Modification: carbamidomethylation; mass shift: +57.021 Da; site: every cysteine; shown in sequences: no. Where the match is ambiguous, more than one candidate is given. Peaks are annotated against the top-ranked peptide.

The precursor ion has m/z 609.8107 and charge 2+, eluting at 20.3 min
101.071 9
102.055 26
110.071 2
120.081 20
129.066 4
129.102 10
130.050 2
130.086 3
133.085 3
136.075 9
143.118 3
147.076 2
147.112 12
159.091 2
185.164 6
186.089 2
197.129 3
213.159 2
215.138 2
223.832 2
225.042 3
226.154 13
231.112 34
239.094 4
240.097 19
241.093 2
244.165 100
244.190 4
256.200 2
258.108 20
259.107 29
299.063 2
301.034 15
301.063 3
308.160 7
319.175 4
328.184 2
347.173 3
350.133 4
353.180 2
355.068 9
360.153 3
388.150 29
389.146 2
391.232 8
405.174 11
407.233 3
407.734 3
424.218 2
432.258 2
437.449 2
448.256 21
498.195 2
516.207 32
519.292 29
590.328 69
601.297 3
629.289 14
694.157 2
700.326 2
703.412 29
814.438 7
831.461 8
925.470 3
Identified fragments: {"101.071": "Imm-Q", "102.055": "Imm-E", "120.081": "Imm-F", "129.066": "internal AG", "129.102": "y1-H2O", "130.086": "y1-NH3", "147.112": "y1", "226.154": "y2-H2O", "231.112": "a2", "240.097": "internal EQ-H2O", "241.093": "b2-H2O", "244.165": "y2", "258.108": "internal EQ", "259.107": "b2", "347.173": "internal AAGF", "360.153": "a3", "388.150": "b3", "391.232": "y3", "405.174": "internal FEQ", "448.256": "y4", "498.195": "b4-H2O", "516.207": "b4", "519.292": "y5", "590.328": "y6", "601.297": "parent-NH3^2+", "629.289": "b5", "700.326": "b6", "703.412": "y7", "814.438": "y8-NH3", "831.461": "y8"}
Candidates, best first:
1) (pyro)-QFEQIAAGFPK, confident
PTMs: cyclisation to pyroglutamate on the N-terminus; Formula: C58H83N13O16; Precursor error: -1.0 ppm; Intensity explained: 83%; Backbone bonds with an ion: 9 of 10; From protein: V-SNARE family protein (vti1B, Q54R67); Neutral mass: 1217.607 Da; Residues whose order the peaks leave open: Q1-F2

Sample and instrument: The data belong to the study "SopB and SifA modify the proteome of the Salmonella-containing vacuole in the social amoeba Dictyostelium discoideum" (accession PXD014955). Species listed for the study: Dictyostelium discoideum and Salmonella enterica subsp. enterica serovar Typhimurium str. 14028S. Sample conditions: fraction: gel slice 7. Digestion: trypsin. Acquisition details: instrument Q Exactive, fragmentation HCD.